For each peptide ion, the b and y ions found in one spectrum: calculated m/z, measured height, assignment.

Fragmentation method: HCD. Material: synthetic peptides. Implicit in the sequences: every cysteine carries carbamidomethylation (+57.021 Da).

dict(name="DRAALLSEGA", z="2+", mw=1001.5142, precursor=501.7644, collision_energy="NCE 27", ms2=[
    (147.076, 720, "y2+"),
    (272.135, 10, "b2+"),
    (276.119, 110, "y3+"),
    (320.692, 60, "b6++"),
    (343.172, 10, "b3+"),
    (363.151, 180, "y4+"),
    (364.208, 70, "b7++"),
    (414.210, 80, "b4+"),
    (428.730, 40, "b8++"),
    (457.241, 110, "b9++"),
    (476.235, 60, "y5+"),
    (527.294, 400, "b5+"),
    (589.319, 10, "y6+"),
    (640.378, 1000, "b6+"),
    (727.410, 570, "b7+"),
    (856.452, 870, "b8+"),
    (913.474, 150, "b9+")
])

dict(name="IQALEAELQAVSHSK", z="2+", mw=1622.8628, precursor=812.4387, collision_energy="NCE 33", ms2=[
    (147.113, 70, "y1+"),
    (234.145, 100, "y2+"),
    (242.150, 950, "b2+"),
    (313.187, 1000, "b3+"),
    (371.204, 170, "y3+"),
    (426.271, 80, "b4+"),
    (458.236, 460, "y4+"),
    (535.285, 30, "y10++"),
    (555.314, 80, "b5+"),
    (557.304, 170, "y5+"),
    (599.807, 30, "y11++"),
    (626.351, 40, "b6+"),
    (628.341, 280, "y6+"),
    (656.349, 80, "y12++"),
    (691.867, 130, "y13++"),
    (739.386, 110, "b14++"),
    (755.393, 120, "b7+"),
    (755.897, 70, "y14++"),
    (756.400, 230, "y7+"),
    (868.477, 30, "b8+"),
    (869.484, 320, "y8+"),
    (998.527, 280, "y9+"),
    (1069.564, 510, "y10+"),
    (1198.606, 560, "y11+"),
    (1311.690, 300, "y12+"),
    (1382.727, 610, "y13+")
])

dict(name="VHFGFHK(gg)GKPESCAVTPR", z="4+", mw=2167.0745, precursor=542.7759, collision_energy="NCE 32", ms2=[
    (175.119, 120, "y1+"),
    (236.648, 30, "y4++"),
    (237.135, 680, "b2+"),
    (272.172, 250, "y2+"),
    (352.181, 30, "y6++"),
    (373.219, 610, "y3+"),
    (384.203, 120, "b3+"),
    (441.224, 80, "b4+"),
    (460.239, 50, "b11+++"),
    (472.288, 740, "y4+"),
    (489.249, 100, "b12+++"),
    (508.745, 80, "y9++"),
    (542.593, 70, "b13+++"),
    (543.325, 1000, "y5+"),
    (576.807, 70, "b9++"),
    (588.293, 40, "b5+"),
    (601.303, 40, "y11++"),
    (644.656, 110, "y16+++"),
    (665.328, 40, "b17+++"),
    (689.854, 90, "b11++"),
    (690.343, 130, "y17+++"),
    (703.356, 290, "y6+"),
    (722.372, 60, "y12++"),
    (725.352, 100, "b6+"),
    (733.370, 50, "b12++"),
    (790.388, 250, "y7+"),
    (848.904, 120, "b14++"),
    (919.430, 40, "y8+"),
    (1016.483, 160, "y9+")
])